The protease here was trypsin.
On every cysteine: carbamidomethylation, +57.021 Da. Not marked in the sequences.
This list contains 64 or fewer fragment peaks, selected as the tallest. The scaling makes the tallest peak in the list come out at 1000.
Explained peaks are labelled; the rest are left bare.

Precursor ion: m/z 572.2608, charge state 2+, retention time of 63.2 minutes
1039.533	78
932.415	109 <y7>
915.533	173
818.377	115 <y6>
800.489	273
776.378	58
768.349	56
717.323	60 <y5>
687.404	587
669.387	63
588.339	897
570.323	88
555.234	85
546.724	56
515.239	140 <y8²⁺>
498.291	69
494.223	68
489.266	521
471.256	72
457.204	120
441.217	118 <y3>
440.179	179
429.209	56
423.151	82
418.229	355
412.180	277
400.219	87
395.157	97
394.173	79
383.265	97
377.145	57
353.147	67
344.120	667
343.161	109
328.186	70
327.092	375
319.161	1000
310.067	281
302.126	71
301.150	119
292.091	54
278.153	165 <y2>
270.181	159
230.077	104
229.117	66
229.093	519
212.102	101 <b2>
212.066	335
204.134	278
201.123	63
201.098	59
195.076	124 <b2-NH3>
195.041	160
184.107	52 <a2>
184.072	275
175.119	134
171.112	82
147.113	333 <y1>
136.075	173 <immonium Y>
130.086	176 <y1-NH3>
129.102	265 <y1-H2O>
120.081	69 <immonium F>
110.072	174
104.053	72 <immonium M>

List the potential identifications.
NPNTEFYMK
Match confidence: confident